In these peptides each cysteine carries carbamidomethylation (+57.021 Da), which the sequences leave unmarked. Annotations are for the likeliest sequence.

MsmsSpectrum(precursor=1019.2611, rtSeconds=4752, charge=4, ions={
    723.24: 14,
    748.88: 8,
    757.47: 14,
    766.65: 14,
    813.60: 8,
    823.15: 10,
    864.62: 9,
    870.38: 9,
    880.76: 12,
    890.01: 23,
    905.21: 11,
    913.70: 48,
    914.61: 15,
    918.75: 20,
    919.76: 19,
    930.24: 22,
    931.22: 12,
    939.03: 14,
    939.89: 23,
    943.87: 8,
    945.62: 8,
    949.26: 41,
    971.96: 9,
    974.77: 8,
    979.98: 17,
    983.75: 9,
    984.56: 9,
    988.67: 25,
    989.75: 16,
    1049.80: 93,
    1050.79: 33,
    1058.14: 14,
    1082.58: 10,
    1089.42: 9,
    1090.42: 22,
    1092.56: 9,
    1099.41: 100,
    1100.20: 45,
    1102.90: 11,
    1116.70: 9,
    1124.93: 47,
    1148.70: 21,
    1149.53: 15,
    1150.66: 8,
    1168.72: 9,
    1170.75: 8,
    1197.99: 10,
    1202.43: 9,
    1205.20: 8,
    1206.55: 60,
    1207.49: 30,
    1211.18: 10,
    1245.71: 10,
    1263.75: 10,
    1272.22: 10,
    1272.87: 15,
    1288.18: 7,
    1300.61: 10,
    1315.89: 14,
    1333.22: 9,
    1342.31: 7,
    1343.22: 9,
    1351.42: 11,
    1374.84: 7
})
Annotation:
918.75,y8
1102.90,y10
913.70,y16++
949.26,y17++
1049.80,y19++
1099.41,y20++
1206.55,y22++
1272.22,y23++
1315.89,y24++
1351.42,y25++
1082.58,b10
939.03,b17++
988.67,b18++
1089.42,b20++
1124.93,b21++
1168.72,b22++
1342.31,y25-H2O++
766.65,b14++ or y21+++
1245.71,b11 or y11-NH3
Candidates, best first: {"TIVMGVNHTEYQASMDVVSN[Deamidated]ASCTTNCLAPLVHVLLK": 0.50, "TIVMGVNHTEYQASMDVVSNASCTTNCLAPLVHVLLK at M+1": 0.15, "TIVMGVNHTEYQ[Deamidated]ASMDVVSNASCTTNCLAPLVHVLLK": 0.10, "TIVMGVNHTEYQASMDVVSNASCTTN[Deamidated]CLAPLVHVLLK": 0.10}

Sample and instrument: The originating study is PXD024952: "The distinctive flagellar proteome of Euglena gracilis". Taxonomy: Euglena gracilis. Flagella released by ethanol treatment and collected by differential centrifugation; pellicle isolated by sonication and sucrose gradient; whole cell lysate by sonication. Short in-gel SDS-PAGE with tryptic digest; nano LC-MS/MS on Orbitrap Velos Pro. Conditions of this sample: strain: Z1; medium: Hutner's medium; material: flagellar fraction. For digestion, trypsin was used. Spectra were recorded on LTQ Orbitrap Velos using CID fragmentation. Fragment masses are of low resolution, good to about 0.5 m/z.